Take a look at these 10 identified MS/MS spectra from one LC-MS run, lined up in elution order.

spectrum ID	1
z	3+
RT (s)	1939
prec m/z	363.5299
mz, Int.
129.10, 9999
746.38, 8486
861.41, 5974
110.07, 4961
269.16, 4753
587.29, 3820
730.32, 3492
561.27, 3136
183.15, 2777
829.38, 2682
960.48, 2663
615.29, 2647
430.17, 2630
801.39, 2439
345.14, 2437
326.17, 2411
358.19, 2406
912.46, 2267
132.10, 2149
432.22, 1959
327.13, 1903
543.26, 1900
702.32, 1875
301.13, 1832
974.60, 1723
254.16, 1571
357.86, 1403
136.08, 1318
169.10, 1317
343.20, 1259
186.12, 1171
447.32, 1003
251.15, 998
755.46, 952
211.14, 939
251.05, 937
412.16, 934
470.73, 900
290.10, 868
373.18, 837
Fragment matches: y1 at 132.10; y2 at 269.16; y3 at 432.22; y4 at 561.27; y6 at 746.38; y7 at 861.41; y8 at 960.48; b3 at 343.20; y2-H2O at 251.15; y4-H2O at 543.26; b2-NH3 at 211.14; b3-NH3 at 326.17; b8-NH3^2+ at 470.73; p-NH3^3+ at 357.86; int GK at 186.12; int YH at 301.13; imm. H at 110.07; imm. Y at 136.08
Peptide candidates:
  KVDGKEYHL: 99%

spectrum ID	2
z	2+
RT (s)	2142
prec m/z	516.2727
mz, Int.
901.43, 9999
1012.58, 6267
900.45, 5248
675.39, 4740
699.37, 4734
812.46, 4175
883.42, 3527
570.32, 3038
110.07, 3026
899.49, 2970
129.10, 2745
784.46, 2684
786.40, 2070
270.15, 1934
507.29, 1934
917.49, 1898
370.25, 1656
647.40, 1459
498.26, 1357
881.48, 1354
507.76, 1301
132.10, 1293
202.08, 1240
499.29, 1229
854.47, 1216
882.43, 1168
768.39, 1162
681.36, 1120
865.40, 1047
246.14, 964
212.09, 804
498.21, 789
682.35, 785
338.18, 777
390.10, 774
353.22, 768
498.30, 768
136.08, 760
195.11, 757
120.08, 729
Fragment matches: y1 at 132.10; y2 at 246.14; b3 at 370.25; b4 at 499.29; b5 at 570.32; b6 at 699.37; b7 at 786.40; b8 at 900.45; b3-NH3 at 353.22; b6-H2O at 681.36; b6-NH3 at 682.35; b7-H2O at 768.39; b8-H2O at 882.43; b8-NH3 at 883.42; p-NH3^2+ at 507.76
Peptide candidates:
  KLQEAESNL: 99%

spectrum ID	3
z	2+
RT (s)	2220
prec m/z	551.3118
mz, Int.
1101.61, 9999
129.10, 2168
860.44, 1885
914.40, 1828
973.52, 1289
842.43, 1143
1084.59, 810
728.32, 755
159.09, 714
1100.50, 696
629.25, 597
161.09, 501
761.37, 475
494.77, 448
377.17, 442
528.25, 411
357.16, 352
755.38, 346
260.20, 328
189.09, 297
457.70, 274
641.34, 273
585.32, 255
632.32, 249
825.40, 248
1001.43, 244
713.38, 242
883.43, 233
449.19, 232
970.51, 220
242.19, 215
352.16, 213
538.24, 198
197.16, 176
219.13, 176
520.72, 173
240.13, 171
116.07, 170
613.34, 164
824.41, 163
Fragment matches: y2 at 260.20; y5 at 632.32; y6 at 761.37; y7 at 860.44; y8 at 973.52; b2 at 242.19; b5 at 585.32; b6 at 713.38; b7 at 842.43; b8 at 970.51; b7-H2O at 824.41; b7-NH3 at 825.40; p at 1101.61
Peptide candidates:
  KLVEDQEKL: 99%

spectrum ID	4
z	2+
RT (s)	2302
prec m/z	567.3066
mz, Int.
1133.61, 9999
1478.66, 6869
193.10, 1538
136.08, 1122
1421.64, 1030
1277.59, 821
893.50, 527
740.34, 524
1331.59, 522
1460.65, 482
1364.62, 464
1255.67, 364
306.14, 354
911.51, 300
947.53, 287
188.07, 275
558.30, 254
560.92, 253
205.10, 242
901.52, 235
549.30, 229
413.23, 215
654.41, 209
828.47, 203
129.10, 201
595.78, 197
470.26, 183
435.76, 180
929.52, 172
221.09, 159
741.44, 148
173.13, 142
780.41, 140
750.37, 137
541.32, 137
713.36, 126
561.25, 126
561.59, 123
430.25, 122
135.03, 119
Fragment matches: y1 at 205.10; y2 at 306.14; b3 at 413.23; b4 at 541.32; b5 at 654.41; b6 at 741.44; b7 at 828.47; b8 at 929.52; b8-H2O at 911.51; a8 at 901.52; p-H2O^2+ at 558.30; p at 1133.61
Peptide candidates:
  RQQKLSSTW: 90%

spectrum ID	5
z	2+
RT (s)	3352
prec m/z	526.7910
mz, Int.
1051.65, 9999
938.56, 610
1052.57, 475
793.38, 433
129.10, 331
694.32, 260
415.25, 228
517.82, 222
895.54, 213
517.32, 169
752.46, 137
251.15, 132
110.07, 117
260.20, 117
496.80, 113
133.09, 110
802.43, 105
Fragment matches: y2 at 260.20; y7 at 802.43; b2 at 251.15; b6 at 694.32; b7 at 793.38; p at 1052.57; imm. H at 110.07
Peptide candidates:
  HLNDDVVKI: 90%

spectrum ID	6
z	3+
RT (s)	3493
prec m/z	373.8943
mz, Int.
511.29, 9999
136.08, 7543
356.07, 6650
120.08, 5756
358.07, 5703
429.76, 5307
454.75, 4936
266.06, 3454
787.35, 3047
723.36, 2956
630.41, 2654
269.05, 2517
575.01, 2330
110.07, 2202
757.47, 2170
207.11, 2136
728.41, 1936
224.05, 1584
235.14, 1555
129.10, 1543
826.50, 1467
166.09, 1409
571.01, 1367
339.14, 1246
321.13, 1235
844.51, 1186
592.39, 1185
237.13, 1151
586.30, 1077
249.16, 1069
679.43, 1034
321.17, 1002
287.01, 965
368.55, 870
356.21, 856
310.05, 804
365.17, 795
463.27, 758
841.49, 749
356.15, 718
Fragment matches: y1 at 166.09; y6 at 757.47; y7 at 844.51; b7 at 826.50; imm. F at 120.08
Peptide candidates:
  KFSPRPLKF: 90%

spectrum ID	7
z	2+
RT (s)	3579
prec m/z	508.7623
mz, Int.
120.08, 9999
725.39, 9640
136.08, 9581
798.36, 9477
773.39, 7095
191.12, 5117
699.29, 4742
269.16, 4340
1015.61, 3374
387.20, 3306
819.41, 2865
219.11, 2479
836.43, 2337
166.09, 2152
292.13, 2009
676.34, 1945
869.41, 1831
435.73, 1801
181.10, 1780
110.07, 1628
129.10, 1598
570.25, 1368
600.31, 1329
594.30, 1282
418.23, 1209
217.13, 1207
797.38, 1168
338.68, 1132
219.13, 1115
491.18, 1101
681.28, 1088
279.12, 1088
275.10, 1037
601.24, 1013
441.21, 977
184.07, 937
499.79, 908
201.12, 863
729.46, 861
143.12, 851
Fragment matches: y2 at 269.16; y7 at 725.39; b2 at 292.13; y8-NH3 at 836.43; y8-H2O^2+ at 418.23; b2-NH3 at 275.10; imm. H at 110.07; imm. Y at 136.08
Peptide candidates:
  YQGNTALHL: 90%

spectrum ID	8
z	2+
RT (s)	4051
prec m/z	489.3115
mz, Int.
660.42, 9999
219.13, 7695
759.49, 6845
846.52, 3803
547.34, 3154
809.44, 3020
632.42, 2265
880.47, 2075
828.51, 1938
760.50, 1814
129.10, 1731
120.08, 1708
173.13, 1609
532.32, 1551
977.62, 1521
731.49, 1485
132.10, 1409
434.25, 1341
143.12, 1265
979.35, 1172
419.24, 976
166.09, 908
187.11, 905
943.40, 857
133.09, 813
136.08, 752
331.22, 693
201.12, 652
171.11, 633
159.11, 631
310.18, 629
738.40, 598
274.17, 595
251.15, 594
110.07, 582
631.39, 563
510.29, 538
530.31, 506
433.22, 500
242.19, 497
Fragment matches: y1 at 132.10; y2 at 219.13; b4 at 434.25; b5 at 547.34; b5^2+ at 274.17; b6 at 660.42; b7 at 759.49; b8 at 846.52; y2-H2O at 201.12; b5-NH3 at 530.31; b8-H2O at 828.51; a6 at 632.42; a7 at 731.49; p at 977.62; int VS-CO at 159.11; int VS at 187.11; int HL at 251.15; int PAHL at 419.24; int PAHLI at 532.32; int PAHLIV at 631.39; imm. H at 110.07
Peptide candidates:
  KPAHLIVSL: 99%

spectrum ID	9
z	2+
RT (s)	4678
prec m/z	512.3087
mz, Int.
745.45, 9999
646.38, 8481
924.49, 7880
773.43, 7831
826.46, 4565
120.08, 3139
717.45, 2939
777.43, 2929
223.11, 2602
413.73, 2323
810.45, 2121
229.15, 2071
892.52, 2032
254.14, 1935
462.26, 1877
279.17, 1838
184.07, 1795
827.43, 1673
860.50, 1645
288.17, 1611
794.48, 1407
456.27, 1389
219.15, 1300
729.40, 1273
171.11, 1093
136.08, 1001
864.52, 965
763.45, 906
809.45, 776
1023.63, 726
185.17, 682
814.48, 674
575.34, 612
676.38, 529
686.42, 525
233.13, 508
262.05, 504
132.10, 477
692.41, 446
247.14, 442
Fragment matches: y1 at 132.10; y2 at 279.17; b4 at 462.26; b5 at 575.34; b5^2+ at 288.17; b6 at 646.38; b7 at 745.45; b8 at 892.52; a7 at 717.45; a8 at 864.52; imm. F at 120.08
Peptide candidates:
  RPAHLAVFL: 99%

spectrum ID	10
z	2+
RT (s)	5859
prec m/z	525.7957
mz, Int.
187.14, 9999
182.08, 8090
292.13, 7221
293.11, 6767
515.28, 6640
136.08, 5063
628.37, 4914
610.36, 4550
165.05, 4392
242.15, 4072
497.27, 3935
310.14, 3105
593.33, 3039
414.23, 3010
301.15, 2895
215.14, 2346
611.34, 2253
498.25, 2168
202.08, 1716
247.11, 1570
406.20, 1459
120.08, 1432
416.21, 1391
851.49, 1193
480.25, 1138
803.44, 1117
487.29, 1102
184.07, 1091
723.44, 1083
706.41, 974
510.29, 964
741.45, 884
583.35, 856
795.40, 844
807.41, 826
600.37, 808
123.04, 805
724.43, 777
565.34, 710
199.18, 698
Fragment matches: y1 at 182.08; y2 at 310.14; b2 at 215.14; b4 at 416.21; b5 at 515.28; b6 at 628.37; b7 at 741.45; y2-H2O at 292.13; y2-NH3 at 293.11; y3-NH3 at 406.20; b5-H2O at 497.27; b5-NH3 at 498.25; b6-H2O at 610.36; b6-NH3 at 611.34; b7-H2O at 723.44; b7-NH3 at 724.43; b8-H2O at 851.49; a2 at 187.14; a5 at 487.29; a6 at 600.37; int SN-H2O at 184.07; int SN at 202.08; int LQ at 242.15; int SNV at 301.15; int ISNV at 414.23; imm. Y at 136.08
Peptide candidates:
  TISNVLLQY: 99%

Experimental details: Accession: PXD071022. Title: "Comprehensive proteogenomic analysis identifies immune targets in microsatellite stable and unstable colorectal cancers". The sample material stems from Homo sapiens. Recorded for this sample: material: primary tumor tissue (colon); clinical group: mucinous adenocarcinoma; extract: HLA class I peptides (W6/32 immunoprecipitation). A protease was not used on the sample before the peptides were measured. The mass spectrometer used for acquisition was Orbitrap Ascend.